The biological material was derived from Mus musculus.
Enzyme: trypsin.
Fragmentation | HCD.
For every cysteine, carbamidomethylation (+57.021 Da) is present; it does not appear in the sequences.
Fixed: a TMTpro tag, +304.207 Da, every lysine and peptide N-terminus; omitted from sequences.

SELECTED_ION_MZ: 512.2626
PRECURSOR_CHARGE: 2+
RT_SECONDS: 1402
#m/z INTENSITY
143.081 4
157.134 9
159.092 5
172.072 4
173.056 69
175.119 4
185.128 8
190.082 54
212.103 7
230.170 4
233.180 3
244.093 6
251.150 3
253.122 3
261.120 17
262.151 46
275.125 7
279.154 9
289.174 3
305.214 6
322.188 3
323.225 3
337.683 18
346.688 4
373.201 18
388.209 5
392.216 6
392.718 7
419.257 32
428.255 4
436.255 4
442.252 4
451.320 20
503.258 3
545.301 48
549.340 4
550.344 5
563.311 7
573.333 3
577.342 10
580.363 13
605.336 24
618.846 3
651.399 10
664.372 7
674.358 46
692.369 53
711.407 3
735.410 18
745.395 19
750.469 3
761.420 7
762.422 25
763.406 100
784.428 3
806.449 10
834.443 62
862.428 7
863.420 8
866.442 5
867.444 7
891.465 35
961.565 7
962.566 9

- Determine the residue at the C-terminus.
  N = asparagine.

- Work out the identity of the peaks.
  190.082 y2, 261.120 y3, 419.257 b1, 605.336 b2, 692.369 b3, 763.406 b4, 834.443 b5, 891.465 b6, 172.072 y2-H2O, 173.056 y2-NH3, 244.093 y3-NH3, 674.358 b3-H2O, 745.395 b4-H2O, 577.342 a2, 664.372 a3, 735.410 a4, 806.449 a5, 503.258 p-H2O++, 143.081 internal AA, 159.092 imm(W), 305.214 whole tag

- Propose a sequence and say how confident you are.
  #1 NWSAAGN [0.99]

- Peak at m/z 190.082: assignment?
  m/z 190.082 is identified as y2, representing the last 2 residues (GN), charge 1+.

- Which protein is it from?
  Alpha-soluble NSF attachment protein (Napa, Q9DB05), residues 57 to 63 (shared; other genes: 1).

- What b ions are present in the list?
  b1, b2, b3, b4, b5 and b6.

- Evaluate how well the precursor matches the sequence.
  The calculated value is m/z 512.2626, and the resulting error is 0.0 ppm.